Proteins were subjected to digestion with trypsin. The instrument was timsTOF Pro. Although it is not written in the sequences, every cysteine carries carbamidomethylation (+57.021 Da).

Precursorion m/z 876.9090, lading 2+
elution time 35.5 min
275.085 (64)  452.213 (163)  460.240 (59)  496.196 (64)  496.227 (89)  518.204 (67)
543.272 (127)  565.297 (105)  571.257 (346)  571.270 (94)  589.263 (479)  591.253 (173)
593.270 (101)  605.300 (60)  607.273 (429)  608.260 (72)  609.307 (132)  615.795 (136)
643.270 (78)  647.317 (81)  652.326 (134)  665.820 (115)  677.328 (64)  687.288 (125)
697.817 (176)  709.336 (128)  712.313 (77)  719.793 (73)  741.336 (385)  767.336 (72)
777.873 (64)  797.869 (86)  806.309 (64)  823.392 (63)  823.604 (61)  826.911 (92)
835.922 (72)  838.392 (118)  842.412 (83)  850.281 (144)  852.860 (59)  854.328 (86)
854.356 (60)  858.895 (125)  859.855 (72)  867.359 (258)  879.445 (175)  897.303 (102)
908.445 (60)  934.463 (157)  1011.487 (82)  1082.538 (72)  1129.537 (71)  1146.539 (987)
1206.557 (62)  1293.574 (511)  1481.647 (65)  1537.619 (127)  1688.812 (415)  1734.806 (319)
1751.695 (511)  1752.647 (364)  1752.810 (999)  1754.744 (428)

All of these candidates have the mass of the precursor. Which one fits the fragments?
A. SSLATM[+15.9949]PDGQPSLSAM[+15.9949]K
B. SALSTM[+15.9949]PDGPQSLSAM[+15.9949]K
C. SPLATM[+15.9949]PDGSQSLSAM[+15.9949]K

B; SALSTM[+15.9949]PDGPQSLSAM[+15.9949]K. In terms of matched b and y ions, the counts are 9 for A, 12 for B and 3 for C.

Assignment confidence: very strong
Assignments: 452.213 is y4 | 460.240 is b5 | 543.272 is b6-CH4SO | 565.297 is y5 | 589.263 is b6-H2O | 607.273 is b6 | 652.326 is y6 | 665.820 is y13-CH4SO++ | 697.817 is y13++ | 709.336 is y14-CH4SO++ | 741.336 is y14++ | 797.869 is y15++ | 934.463 is y9 | 1082.538 is y11-CH4SO | 1129.537 is y11-NH3 | 1146.539 is y11 | 1293.574 is y12 | 1481.647 is y14 | 1752.810 is p